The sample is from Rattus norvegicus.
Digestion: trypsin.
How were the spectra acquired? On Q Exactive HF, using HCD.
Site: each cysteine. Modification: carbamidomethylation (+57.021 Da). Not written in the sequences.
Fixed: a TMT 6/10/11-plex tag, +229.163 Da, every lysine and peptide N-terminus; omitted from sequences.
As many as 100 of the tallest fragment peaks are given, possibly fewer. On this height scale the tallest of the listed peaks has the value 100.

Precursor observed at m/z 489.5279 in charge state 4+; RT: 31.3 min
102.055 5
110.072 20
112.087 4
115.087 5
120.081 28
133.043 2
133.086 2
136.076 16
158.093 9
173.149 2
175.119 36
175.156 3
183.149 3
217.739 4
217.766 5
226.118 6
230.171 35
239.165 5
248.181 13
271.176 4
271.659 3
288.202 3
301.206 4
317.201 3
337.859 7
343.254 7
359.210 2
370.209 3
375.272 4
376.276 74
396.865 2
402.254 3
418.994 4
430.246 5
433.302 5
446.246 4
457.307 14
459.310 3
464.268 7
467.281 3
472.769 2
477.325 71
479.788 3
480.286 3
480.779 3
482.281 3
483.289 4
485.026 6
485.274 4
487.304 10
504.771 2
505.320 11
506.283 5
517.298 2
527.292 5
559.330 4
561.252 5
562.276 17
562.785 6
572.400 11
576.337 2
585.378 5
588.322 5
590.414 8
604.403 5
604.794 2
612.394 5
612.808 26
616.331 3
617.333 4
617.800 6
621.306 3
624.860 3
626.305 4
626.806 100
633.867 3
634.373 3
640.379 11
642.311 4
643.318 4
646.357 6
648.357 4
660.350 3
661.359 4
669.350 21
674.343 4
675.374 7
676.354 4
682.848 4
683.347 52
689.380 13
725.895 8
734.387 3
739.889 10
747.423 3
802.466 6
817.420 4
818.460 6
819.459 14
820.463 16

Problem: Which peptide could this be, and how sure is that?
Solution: AEGTTYRDELLTK (0.99)

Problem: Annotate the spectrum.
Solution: 376.28 (y1); 477.33 (y2); 239.17 (y2²⁺); 590.41 (y3); 633.87 (y8²⁺); 301.21 (b1); 430.25 (b2); 588.32 (b4); 504.77 (b7²⁺); 562.28 (b8²⁺); 626.81 (b9²⁺); 683.35 (b10²⁺); 739.89 (b11²⁺); 459.31 (y2-H2O); 572.40 (y3-H2O); 624.86 (y8-H2O²⁺); 617.80 (b9-H2O²⁺); 674.34 (b10-H2O²⁺); 402.25 (a2); 485.03 (parent-H2O⁴⁺); 485.27 (parent-NH3⁴⁺); 102.06 (imm E); 112.09 (imm R-NH3); 136.08 (imm Y); 230.17 (intact tag); 634.37 (y8²⁺ isotope)

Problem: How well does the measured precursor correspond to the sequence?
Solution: Against the calculated m/z of 489.5267, the error is +2.4 ppm.

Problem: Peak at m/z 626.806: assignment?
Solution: Peak at m/z 626.806, assigned b9²⁺: the first 9 residues (AEGTTYRDE), charge 2+.

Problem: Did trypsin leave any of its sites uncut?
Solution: Cleavage did not occur after R7; the total is 1.